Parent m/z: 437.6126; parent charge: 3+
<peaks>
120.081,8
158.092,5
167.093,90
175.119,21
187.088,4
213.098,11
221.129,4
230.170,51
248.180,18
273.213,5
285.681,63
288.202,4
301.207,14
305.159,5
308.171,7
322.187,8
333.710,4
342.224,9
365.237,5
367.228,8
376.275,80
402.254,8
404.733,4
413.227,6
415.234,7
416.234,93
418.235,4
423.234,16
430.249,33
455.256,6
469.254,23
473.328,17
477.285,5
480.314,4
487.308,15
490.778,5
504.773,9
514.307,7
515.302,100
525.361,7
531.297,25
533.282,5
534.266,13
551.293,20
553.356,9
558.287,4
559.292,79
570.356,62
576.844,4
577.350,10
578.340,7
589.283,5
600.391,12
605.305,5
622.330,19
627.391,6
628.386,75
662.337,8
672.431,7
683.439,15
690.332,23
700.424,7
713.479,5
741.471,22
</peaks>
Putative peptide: [TMT6plex]-EGIVLGHK[TMT6plex]
Confidence: 65%
Precursor neutral mass: 1309.816 Da
Peak assignments:
whole tag 230.170
y3++ 285.681
internal LGH 308.171
y4-NH3++ 333.710
y4++ 342.224
y1+ 376.275
b2+ 416.234
y3+ 570.356
a4+ 600.391
b4+ 628.386
y4+ 683.439
a5+ 713.479
b5+ 741.471

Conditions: In terms of species, the sample is from Arabidopsis thaliana. The sample: material: seedling. Digest: trypsin. Measured on Q Exactive (HCD).